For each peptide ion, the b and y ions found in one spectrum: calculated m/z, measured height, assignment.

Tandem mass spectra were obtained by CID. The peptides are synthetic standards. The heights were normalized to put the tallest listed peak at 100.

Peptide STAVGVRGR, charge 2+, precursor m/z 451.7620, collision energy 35
175.119 79 y(1)
189.087 16 b(2)
232.140 30 y(2)
244.159 7 y(4)^2
260.124 29 b(3)
272.669 31 y(5)^2
322.204 54 y(6)^2
336.195 6 b(7)^2
357.722 100 y(7)^2
359.193 34 b(4)
388.242 64 y(3)
408.246 45 y(8)^2
416.214 39 b(5)
487.310 29 y(4)
515.282 13 b(6)
544.331 87 y(5)
643.400 24 y(6)
671.383 15 b(7)
714.437 17 y(7)
728.405 32 b(8)

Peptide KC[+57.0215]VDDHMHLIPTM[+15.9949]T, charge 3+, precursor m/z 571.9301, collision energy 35
252.118 1 b(4)^2
267.101 4 y(2)
289.133 1 b(2)
368.149 3 y(3)
378.161 4 b(6)^2
388.201 1 b(3)
414.718 2 y(7)^2
443.681 7 b(7)^2
465.201 17 y(4)
480.238 6 y(8)^2
503.228 21 b(4)
512.210 55 b(8)^2
548.768 10 y(9)^2
568.752 1 b(9)^2
578.285 3 y(5)
606.281 4 y(10)^2
618.255 6 b(5)
625.294 72 b(10)^2
663.794 2 y(11)^2
691.370 3 y(6)
713.329 5 y(12)^2
724.345 23 b(12)^2
755.314 6 b(6)
793.344 11 y(13)^2
797.862 100 b(13)^2
828.428 1 y(7)
886.355 2 b(7)
959.469 1 y(8)
1023.414 15 b(8)
1096.528 1 y(9)
1136.498 1 b(9)
1211.555 1 y(10)
1249.582 1 b(10)
1326.582 1 y(11)

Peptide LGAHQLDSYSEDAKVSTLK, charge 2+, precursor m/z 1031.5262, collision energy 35
361.245 9 y(3)
379.209 16 b(4)
448.277 30 y(4)
493.241 2 b(9)^2
507.267 51 b(5)
539.293 9 y(10)^2
547.345 24 y(5)
601.278 8 b(11)^2
620.352 26 b(6)
658.791 11 b(12)^2
664.341 1 y(12)^2
675.440 17 y(6)
694.310 2 b(13)^2
735.378 73 b(7)
746.477 61 y(7)
758.357 11 b(14)^2
778.396 4 y(14)^2
807.892 46 b(15)^2
822.410 20 b(8)
842.425 18 y(15)^2
851.408 4 b(16)^2
861.504 29 y(8)
901.931 23 b(17)^2
910.955 81 y(16)^2
946.473 35 y(17)^2
958.473 26 b(18)^2
974.984 11 y(18)^2
985.474 50 b(9)
990.547 20 y(9)
1072.506 14 b(10)
1077.579 59 y(10)
1201.548 16 b(11)
1240.642 26 y(11)
1316.575 62 b(12)
1327.674 100 y(12)
1387.612 45 b(13)
1442.701 79 y(13)
1515.707 22 b(14)
1555.785 65 y(14)
1614.776 11 b(15)
1683.844 17 y(15)
1701.808 4 b(16)
1802.856 4 b(17)
1820.902 1 y(16)
1915.940 3 b(18)

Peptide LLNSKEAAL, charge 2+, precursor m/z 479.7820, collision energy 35
203.139 8 y(2)
227.175 30 b(2)
266.160 1 y(5)^2
274.176 1 y(3)
341.218 8 b(3)
343.198 9 b(6)^2
366.698 7 y(7)^2
378.716 2 b(7)^2
403.219 2 y(4)
414.235 48 b(8)^2
423.240 20 y(8)^2
428.250 5 b(4)
531.314 5 y(5)
556.345 2 b(5)
618.346 14 y(6)
685.388 3 b(6)
732.389 100 y(7)
756.425 15 b(7)
827.462 49 b(8)
845.473 8 y(8)

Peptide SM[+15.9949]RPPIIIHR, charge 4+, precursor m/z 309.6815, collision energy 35
142.425 1 y(3)^3
156.593 7 y(2)^2
175.119 18 y(1)
180.120 1 y(4)^3
196.092 19 b(3)^2
213.135 10 y(3)^2
235.075 10 b(2)
244.618 3 b(4)^2
250.166 8 y(6)^3
269.677 19 y(4)^2
282.517 34 y(7)^3
312.178 4 y(2)
326.219 10 y(5)^2
334.550 100 y(8)^3
349.686 6 b(6)^2
354.536 4 b(9)^3
374.745 64 y(6)^2
383.562 50 y(9)^3
391.176 13 b(3)
406.228 10 b(7)^2
423.271 32 y(7)^2
425.262 28 y(3)
462.770 2 b(8)^2
488.229 2 b(4)
501.322 1 y(8)^2
531.300 1 b(9)^2
538.346 22 y(4)
574.840 1 y(9)^2
585.281 1 b(5)
651.430 1 y(5)
698.365 1 b(6)
748.483 1 y(6)
811.449 1 b(7)

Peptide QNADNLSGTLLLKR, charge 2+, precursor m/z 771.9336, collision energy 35
243.109 4 b(2)
303.214 8 y(2)
314.146 10 b(3)
416.298 20 y(3)
429.173 9 b(4)
444.287 3 y(8)^2
500.829 3 y(9)^2
529.382 20 y(4)
543.216 4 b(5)
557.851 68 y(10)^2
615.364 10 y(11)^2
642.466 20 y(5)
650.883 22 y(12)^2
656.300 7 b(6)
707.904 19 y(13)^2
743.332 22 b(7)
743.514 22 y(6)
800.353 47 b(8)
800.535 47 y(7)
887.567 100 y(8)
901.401 2 b(9)
1000.651 19 y(9)
1014.485 6 b(10)
1114.694 49 y(10)
1127.569 4 b(11)
1229.721 45 y(11)
1240.653 4 b(12)
1300.758 16 y(12)
1368.748 3 b(13)
1414.801 2 y(13)

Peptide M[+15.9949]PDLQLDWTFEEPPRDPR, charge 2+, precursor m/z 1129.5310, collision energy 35
360.122 1 b(3)
387.199 1 y(3)
543.300 2 y(4)
601.265 3 b(5)
622.307 1 y(10)^2
640.353 1 y(5)
714.349 3 b(6)
737.405 22 y(6)
829.376 13 b(7)
829.402 13 y(13)^2
866.448 5 y(7)
893.431 3 y(14)^2
936.435 1 b(15)^2
993.949 1 b(16)^2
995.490 3 y(8)
1015.455 3 b(8)
1042.475 1 b(17)^2
1056.013 4 y(17)^2
1243.607 1 y(10)
1263.571 1 b(10)
1392.614 2 b(11)
1429.686 23 y(11)
1521.657 8 b(12)
1544.713 1 y(12)
1657.797 1 y(13)
1871.863 1 b(15)
1986.890 100 b(16)

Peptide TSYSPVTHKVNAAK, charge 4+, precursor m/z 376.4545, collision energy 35
145.097 1 y(3)^2
147.113 1 y(1)
189.087 10 b(2)
202.119 1 y(4)^2
210.803 1 y(6)^3
218.150 1 y(2)
256.489 1 y(7)^3
289.187 1 y(3)
290.171 2 y(8)^3
315.700 1 y(6)^2
323.194 1 y(9)^3
334.507 2 b(9)^3
352.150 1 b(3)
355.545 9 y(10)^3
367.529 15 b(10)^3
384.230 1 y(7)^2
384.556 14 y(11)^3
403.230 1 y(4)
429.223 1 b(12)^3
434.754 12 y(8)^2
437.209 1 b(8)^2
438.910 100 y(12)^3
439.182 100 b(4)
452.902 1 b(13)^3
467.921 16 y(13)^3
484.288 2 y(9)^2
501.256 1 b(9)^2
502.298 1 y(5)
532.814 23 y(10)^2
536.235 2 b(5)
576.330 12 y(11)^2
630.393 1 y(6)
635.304 1 b(6)
643.330 1 b(12)^2
657.862 1 y(12)^2
701.378 1 y(13)^2
736.351 1 b(7)
767.452 1 y(7)
868.500 1 y(8)

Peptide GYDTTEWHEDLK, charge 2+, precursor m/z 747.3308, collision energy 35
221.092 2 b(2)
260.197 43 y(2)
336.119 7 b(3)
375.224 10 y(3)
414.206 1 y(6)^2
437.167 8 b(4)
478.727 1 y(7)^2
504.266 25 y(4)
529.251 4 y(8)^2
538.214 3 b(5)
560.223 1 b(9)^2
579.775 43 y(9)^2
637.288 47 y(10)^2
641.325 47 y(5)
667.257 7 b(6)
674.278 2 b(11)^2
718.820 7 y(11)^2
827.405 73 y(6)
853.336 9 b(7)
956.447 50 y(7)
990.395 24 b(8)
1057.495 41 y(8)
1119.438 15 b(9)
1158.543 18 y(9)
1234.465 100 b(10)
1273.570 15 y(10)
1347.549 23 b(11)

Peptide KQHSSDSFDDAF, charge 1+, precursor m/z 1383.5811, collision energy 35
394.220 1 b(3)
467.177 1 y(4)
481.252 3 b(4)
568.284 2 b(5)
614.246 1 y(5)
683.311 28 b(6)
701.278 1 y(6)
770.343 4 b(7)
816.305 1 y(7)
903.337 2 y(8)
917.411 14 b(8)
990.369 3 y(9)
1032.438 58 b(9)
1127.428 68 y(10)
1147.465 100 b(10)
1218.502 71 b(11)
1255.486 4 y(11)

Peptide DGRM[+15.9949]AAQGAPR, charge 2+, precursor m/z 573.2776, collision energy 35
173.056 1 b(2)
175.119 1 y(1)
272.172 3 y(2)
274.118 1 b(5)^2
300.167 3 y(6)^2
309.637 1 b(6)^2
329.157 2 b(3)
343.209 1 y(3)
400.230 8 y(4)
402.177 1 b(8)^2
409.203 1 y(8)^2
437.695 2 b(9)^2
486.222 1 b(10)^2
487.253 3 y(9)^2
515.764 100 y(10)^2
528.289 5 y(5)
547.229 2 b(5)
599.326 3 y(6)
618.266 1 b(6)
670.363 4 y(7)
746.325 10 b(7)
803.346 1 b(8)
817.398 2 y(8)
874.384 3 b(9)
971.436 1 b(10)
973.500 1 y(9)

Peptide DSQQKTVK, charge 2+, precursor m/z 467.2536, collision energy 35
147.113 2 y(1)
347.229 12 y(3)
366.224 14 y(6)^2
409.740 48 y(7)^2
459.183 100 b(4)
475.324 17 y(4)
587.278 5 b(5)
603.382 11 y(5)
688.326 3 b(6)
731.441 4 y(6)
787.394 8 b(7)

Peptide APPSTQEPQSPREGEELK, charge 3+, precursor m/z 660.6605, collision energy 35
195.123 1 y(3)^2
260.197 2 y(2)
266.150 1 b(3)
288.155 1 y(5)^2
353.182 1 b(4)
389.239 1 y(3)
430.727 1 y(7)^2
454.230 1 b(5)
479.254 1 y(8)^2
518.282 1 y(4)
522.770 1 y(9)^2
575.304 1 y(5)
582.288 1 b(6)
635.325 7 y(11)^2
638.818 1 b(12)^2
703.339 1 b(13)^2
704.346 1 y(6)
711.331 2 b(7)
731.850 1 b(14)^2
763.876 4 y(13)^2
796.371 1 b(15)^2
808.384 1 b(8)
814.400 4 y(14)^2
857.916 6 y(15)^2
860.447 1 y(7)
860.892 7 b(16)^2
906.442 100 y(16)^2
917.434 1 b(17)^2
936.442 1 b(9)
957.500 1 y(8)
1023.474 1 b(10)
1044.532 1 y(9)
1120.527 1 b(11)
1269.643 1 y(11)
1398.686 1 y(12)